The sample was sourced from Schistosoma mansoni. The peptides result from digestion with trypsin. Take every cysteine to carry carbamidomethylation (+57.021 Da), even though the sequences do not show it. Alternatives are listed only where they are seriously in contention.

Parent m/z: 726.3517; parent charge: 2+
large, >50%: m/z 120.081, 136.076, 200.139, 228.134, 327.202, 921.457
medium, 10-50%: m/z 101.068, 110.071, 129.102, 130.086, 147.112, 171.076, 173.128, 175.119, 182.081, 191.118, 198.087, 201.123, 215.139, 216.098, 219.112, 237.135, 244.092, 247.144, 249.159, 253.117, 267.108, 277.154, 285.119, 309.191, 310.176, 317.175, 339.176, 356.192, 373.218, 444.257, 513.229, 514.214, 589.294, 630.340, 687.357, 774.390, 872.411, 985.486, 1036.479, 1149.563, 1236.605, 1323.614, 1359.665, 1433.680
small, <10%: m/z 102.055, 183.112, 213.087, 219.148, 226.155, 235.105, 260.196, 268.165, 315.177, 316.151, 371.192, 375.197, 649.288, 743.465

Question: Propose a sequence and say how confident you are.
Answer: QSSLDFSGWAPTR
Match confidence: 0.99
Close rivals: none close

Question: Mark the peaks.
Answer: 120.081: F immonium, 175.119: y1, 198.087: b2-18, 216.098: b2, 285.119: b3-18, 316.151: internal SLD, 356.192: y3-17, 373.218: y3, 444.257: y4, 513.229: b5-18, 514.214: b5-17, 630.340: y5, 687.357: y6, 774.390: y7, 921.457: y8, 1036.479: y9, 1149.563: y10, 1236.605: y11

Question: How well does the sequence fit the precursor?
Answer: Theoretical m/z = 726.3493, thus error = +3.3 ppm.

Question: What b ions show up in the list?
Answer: b2.

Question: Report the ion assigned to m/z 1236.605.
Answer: m/z 1236.605 is identified as y11, representing the last 11 residues (SLDFSGWAPTR), charge 1+.